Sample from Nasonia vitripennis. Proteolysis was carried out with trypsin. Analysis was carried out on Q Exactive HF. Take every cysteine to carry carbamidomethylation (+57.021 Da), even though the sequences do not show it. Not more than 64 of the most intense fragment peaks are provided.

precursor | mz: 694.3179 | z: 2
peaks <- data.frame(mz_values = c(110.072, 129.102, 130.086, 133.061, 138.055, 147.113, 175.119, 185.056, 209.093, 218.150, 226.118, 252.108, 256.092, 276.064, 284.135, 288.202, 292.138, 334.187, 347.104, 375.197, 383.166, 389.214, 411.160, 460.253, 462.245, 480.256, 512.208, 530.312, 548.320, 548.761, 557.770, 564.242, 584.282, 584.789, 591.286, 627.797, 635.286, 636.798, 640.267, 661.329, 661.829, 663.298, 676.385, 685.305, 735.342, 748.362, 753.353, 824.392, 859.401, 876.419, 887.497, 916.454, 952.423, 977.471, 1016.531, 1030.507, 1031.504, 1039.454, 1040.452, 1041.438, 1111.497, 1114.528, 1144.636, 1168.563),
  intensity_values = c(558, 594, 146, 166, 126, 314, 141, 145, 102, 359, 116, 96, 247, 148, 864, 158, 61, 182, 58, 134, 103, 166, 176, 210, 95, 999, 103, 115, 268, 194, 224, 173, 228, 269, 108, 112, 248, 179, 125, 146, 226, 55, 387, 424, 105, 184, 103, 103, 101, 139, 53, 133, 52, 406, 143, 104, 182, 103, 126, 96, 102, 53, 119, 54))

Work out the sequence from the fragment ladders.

Neutral mass 1386.621 Da (precursor m/z 694.3179, 2+).

Starting from water plus a proton (19.018), the y series reads from the C-terminus:
y1 147.113: +128.095 = K
y2 218.150: +71.037 = A
y ion 564.242: +346.092 = possibly C(+57.02) + W
y ion 635.286: +71.044 = A
y ion 748.362: +113.076 = L/I
y ion 876.419: +128.057 = Q
y ion 977.471: +101.052 = T
y ion 1114.528: +137.057 = H
Whole peptide (MH+) minus the last y ion: 273.10 = possibly C(+57.02) + L/I, or S + W

With a proton (1.007) as the starting point, the b ladder from the N-terminus reads:
b ion 411.160: +410.153 = residues not identified by this step
b ion 512.208: +101.048 = T
b ion 640.267: +128.059 = Q
b ion 753.353: +113.086 = L/I
b ion 824.392: +71.039 = A
b ion 1041.438: +217.046 = possibly C(+57.02) + G
Interval from the last b ion to the full peptide (MH+ less H2O): 328.18 = residues not identified by this step

From b 1041.438, y 218.150 and the neutral mass: 129.05 = E

Reading, N- to C-terminus: {273.10}HTQLA{217.046}EAK (unresolved stretches are given as masses). L is written for L/I.

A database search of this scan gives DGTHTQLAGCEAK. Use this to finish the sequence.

Gap 273.10 -> DGT (273.096)
Gap 217.046 -> GC[+57.0215] (217.052)
Its calculated mass is 1386.620 Da, and the precursor gives 1386.621.

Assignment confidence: confident
Assignments: 147.113 -> y(1)+; 218.150 -> y(2)+; 564.242 -> y(5)+; 635.286 -> y(6)+; 748.362 -> y(7)+; 876.419 -> y(8)+; 977.471 -> y(9)+; 1114.528 -> y(10)+; 557.770 -> y(10)++; 636.798 -> y(12)++; 411.160 -> b(4)+; 512.208 -> b(5)+; 640.267 -> b(6)+; 753.353 -> b(7)+; 824.392 -> b(8)+; 1041.438 -> b(10)+; 129.102 -> y(1)-H2O+; 130.086 -> y(1)-NH3+; 859.401 -> y(8)-NH3+; 548.761 -> y(10)-H2O++; 627.797 -> y(12)-H2O++; 256.092 -> b(3)-H2O+; 735.342 -> b(7)-H2O+; 383.166 -> a(4)+; 685.305 -> precursor-H2O++; 347.104 -> int(GCE); 480.256 -> int(HTQL); 110.072 -> Imm-H